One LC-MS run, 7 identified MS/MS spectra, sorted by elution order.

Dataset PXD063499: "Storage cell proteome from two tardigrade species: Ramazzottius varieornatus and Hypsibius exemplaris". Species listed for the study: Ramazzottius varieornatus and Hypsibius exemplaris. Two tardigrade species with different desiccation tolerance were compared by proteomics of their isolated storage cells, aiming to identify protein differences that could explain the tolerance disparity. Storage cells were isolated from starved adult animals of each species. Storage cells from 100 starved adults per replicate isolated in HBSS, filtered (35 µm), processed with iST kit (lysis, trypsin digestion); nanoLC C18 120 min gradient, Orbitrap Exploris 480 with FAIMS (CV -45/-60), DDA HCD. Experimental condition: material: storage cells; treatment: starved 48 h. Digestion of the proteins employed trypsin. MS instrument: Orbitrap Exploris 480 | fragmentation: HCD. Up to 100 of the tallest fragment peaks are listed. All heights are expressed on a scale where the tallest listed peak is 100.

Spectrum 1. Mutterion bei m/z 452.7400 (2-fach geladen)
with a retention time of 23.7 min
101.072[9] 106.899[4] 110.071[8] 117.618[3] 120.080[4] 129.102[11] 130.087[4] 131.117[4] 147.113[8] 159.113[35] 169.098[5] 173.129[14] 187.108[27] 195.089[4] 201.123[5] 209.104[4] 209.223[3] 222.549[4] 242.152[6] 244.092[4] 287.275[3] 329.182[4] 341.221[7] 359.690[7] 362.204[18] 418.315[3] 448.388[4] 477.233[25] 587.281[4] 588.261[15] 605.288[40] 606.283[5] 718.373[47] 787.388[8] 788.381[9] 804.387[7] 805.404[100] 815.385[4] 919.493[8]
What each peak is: 147.113 [y1], 362.204 [y3], 477.233 [y4], 605.288 [y5], 718.373 [y6], 359.690 [y6 2+], 805.404 [y7], 187.108 [b2], 129.102 [y1-H2O], 130.087 [y1-NH3], 587.281 [y5-H2O], 588.261 [y5-NH3], 787.388 [y7-H2O], 788.381 [y7-NH3], 169.098 [b2-H2O], 159.113 [a2], 173.129 [internal SL-CO], 201.123 [internal SL], 242.152 [internal LQ], 244.092 [internal QD], 329.182 [internal SLQ], 101.072 [imm. Q]
Top candidate: VSLQDSQK
Conf.: confident

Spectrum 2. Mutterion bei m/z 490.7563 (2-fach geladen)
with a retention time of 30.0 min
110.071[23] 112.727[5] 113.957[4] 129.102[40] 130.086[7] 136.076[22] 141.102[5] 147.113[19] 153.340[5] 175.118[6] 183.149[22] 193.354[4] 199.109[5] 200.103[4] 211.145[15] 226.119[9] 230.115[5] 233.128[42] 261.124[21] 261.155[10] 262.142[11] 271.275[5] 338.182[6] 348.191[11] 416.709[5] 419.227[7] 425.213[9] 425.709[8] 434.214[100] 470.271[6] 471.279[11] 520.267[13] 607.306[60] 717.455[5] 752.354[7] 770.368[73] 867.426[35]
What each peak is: 147.113 [y1], 261.155 [y2], 348.191 [y3], 419.227 [y4], 520.267 [y5], 607.306 [y6], 770.368 [y7], 867.426 [y8], 434.214 [y8 2+], 211.145 [b2], 129.102 [y1-H2O], 130.086 [y1-NH3], 752.354 [y7-H2O], 425.213 [y8-H2O 2+], 425.709 [y8-NH3 2+], 183.149 [a2], 233.128 [internal PY-CO], 261.124 [internal PY], 136.076 [imm. Y]
Top candidate: LPYSTASNK
Conf.: confident

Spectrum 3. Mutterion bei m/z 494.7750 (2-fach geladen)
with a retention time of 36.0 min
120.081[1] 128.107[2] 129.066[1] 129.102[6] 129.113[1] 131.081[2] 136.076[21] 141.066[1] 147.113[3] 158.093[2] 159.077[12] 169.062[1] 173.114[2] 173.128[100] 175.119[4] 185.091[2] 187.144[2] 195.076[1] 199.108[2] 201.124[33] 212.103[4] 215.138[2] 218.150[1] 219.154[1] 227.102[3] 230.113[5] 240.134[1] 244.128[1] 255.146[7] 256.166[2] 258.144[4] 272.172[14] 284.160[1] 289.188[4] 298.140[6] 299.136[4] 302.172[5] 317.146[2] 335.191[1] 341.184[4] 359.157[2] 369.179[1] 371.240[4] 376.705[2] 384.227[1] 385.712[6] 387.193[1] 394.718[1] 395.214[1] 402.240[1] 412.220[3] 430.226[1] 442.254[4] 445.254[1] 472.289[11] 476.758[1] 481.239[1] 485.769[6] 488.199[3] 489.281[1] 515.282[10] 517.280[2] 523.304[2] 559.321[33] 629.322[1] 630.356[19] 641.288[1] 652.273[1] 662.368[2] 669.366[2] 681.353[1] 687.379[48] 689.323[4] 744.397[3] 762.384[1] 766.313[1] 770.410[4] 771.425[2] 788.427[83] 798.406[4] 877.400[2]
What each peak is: 175.119 [y1], 272.172 [y2], 371.240 [y3], 472.289 [y4], 559.321 [y5], 630.356 [y6], 687.379 [y7], 788.427 [y8], 394.718 [y8 2+], 201.124 [b2], 302.172 [b3], 430.226 [b5], 158.093 [y1-NH3], 255.146 [y2-NH3], 669.366 [y7-H2O], 335.191 [y7-H2O 2+], 770.410 [y8-H2O], 385.712 [y8-H2O 2+], 442.254 [y9-H2O 2+], 284.160 [b3-H2O], 341.184 [b4-H2O], 412.220 [b5-H2O], 173.128 [a2], 485.769 [prec-H2O 2+], 129.066 [internal GA], 131.081 [internal TG-CO], 141.066 [internal TG-H2O], 159.077 [internal TG], 187.144 [internal LT-CO], 212.103 [internal TGA-H2O], 215.138 [internal LT], 230.113 [internal TGA], 317.146 [internal TGAS], 129.113 [imm. R]
Top candidate: SLTGASTVPR
Conf.: confident

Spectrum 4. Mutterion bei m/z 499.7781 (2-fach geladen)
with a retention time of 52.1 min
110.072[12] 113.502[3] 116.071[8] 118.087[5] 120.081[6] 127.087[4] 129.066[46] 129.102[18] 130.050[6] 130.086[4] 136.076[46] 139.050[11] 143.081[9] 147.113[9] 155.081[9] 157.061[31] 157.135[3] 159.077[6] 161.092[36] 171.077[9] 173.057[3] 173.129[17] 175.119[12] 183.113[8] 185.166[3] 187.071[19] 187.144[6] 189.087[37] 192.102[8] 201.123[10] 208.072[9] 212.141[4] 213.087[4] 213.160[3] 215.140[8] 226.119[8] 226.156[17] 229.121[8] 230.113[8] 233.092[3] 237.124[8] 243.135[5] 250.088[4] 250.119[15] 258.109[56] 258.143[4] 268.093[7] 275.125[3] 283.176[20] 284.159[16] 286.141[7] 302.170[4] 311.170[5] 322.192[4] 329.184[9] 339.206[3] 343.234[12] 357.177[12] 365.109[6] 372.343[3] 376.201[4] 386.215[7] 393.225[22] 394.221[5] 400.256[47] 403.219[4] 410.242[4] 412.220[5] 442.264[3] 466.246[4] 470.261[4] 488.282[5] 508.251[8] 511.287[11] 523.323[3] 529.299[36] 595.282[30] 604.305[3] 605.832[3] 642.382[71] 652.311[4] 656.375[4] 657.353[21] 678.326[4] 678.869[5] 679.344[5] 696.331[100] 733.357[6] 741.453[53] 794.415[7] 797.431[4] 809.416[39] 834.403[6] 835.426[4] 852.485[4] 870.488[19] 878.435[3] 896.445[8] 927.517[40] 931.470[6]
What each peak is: 118.087 [y1], 343.234 [y3], 400.256 [y4], 529.299 [y5], 642.382 [y6], 741.453 [y7], 870.488 [y8], 927.517 [y9], 129.066 [b2], 258.109 [b3], 357.177 [b4], 470.261 [b5], 511.287 [y5-H2O], 852.485 [y8-H2O], 230.113 [a3], 329.184 [a4], 442.264 [a5], 283.176 [internal GPK], 286.141 [internal GEV], 412.220 [internal EGPK]
Top candidate: AGEVLEGPKV
Conf.: confident

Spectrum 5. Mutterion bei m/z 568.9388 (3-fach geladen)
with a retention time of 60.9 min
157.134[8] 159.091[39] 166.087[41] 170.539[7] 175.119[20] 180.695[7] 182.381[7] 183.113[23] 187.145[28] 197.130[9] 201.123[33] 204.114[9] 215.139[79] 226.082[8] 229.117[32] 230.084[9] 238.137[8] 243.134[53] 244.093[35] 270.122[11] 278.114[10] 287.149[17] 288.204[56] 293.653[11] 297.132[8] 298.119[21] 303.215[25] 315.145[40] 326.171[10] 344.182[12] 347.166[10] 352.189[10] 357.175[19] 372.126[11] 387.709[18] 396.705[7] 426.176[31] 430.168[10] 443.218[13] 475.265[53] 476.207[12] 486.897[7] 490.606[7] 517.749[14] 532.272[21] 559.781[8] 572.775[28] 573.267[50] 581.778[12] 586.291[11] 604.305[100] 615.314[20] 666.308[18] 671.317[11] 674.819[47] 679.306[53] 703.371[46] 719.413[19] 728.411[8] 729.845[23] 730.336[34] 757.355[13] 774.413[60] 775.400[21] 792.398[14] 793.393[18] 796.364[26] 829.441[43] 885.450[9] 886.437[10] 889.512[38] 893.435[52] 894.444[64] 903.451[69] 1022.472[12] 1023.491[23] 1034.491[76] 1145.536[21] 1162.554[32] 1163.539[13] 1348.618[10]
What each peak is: 303.215 [y2], 475.265 [y4], 238.137 [y4 2+], 604.305 [y5], 703.371 [y6], 352.189 [y6 2+], 774.413 [y7], 387.709 [y7 2+], 903.451 [y8], 1034.491 [y9], 517.749 [y9 2+], 1162.554 [y10], 581.778 [y10 2+], 1348.618 [y11], 674.819 [y11 2+], 796.364 [y13 2+], 229.117 [b2], 357.175 [b3], 671.317 [b5], 586.291 [y5-H2O], 293.653 [y5-H2O 2+], 885.450 [y8-H2O], 886.437 [y8-NH3], 443.218 [y8-H2O 2+], 1145.536 [y10-NH3], 572.775 [y10-H2O 2+], 573.267 [y10-NH3 2+], 666.308 [y11-NH3 2+], 729.845 [y12-H2O 2+], 730.336 [y12-NH3 2+], 201.123 [a2], 244.093 [internal DQ], 287.149 [internal QW-CO], 315.145 [internal QW], 159.091 [imm. W]
Top candidate: LDQWQMEAVEGDRK
Conf.: confident

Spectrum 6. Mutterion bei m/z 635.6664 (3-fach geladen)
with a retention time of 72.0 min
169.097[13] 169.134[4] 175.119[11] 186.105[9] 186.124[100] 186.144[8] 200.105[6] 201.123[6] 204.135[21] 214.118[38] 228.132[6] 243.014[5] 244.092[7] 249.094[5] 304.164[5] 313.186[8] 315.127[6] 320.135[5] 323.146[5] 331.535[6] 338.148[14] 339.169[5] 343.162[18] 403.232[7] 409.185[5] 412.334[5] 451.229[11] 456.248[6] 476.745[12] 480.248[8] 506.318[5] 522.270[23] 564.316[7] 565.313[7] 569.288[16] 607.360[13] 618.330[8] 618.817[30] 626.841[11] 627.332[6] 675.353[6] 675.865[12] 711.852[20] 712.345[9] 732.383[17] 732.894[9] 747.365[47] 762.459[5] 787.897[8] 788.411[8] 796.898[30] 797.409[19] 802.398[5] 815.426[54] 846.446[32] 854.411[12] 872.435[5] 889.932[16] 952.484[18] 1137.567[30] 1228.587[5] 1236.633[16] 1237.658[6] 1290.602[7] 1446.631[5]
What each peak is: 175.119 [y1], 304.164 [y2], 403.232 [y3], 815.426 [y7], 952.484 [y8], 476.745 [y8 2+], 1137.567 [y10], 569.288 [y10 2+], 1236.633 [y11], 618.817 [y11 2+], 675.353 [y12 2+], 732.383 [y13 2+], 796.898 [y14 2+], 846.446 [y15 2+], 214.118 [b2], 313.186 [b3], 797.409 [y7-H2O], 787.897 [y14-H2O 2+], 186.124 [a2], 201.123 [internal VT], 228.132 [internal NL], 244.092 [internal EN], 323.146 [internal GQH], 343.162 [internal VEN], 456.248 [internal VENL]
Top candidate: NVVENLVGQHPVTDVER
Conf.: confident

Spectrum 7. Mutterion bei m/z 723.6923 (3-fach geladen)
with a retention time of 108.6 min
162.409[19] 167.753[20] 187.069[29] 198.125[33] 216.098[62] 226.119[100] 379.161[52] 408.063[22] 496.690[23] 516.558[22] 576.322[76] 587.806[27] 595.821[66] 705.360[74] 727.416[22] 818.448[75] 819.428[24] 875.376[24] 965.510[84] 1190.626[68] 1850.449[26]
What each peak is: 576.322 [y5], 705.360 [y6], 818.448 [y7], 965.510 [y8], 1190.626 [y10], 595.821 [y10 2+], 216.098 [b2], 379.161 [b3], 198.125 [internal PQ-CO], 226.119 [internal PQ]
Top candidate: TNYVDISGEPQFLEGMQLK
Conf.: probable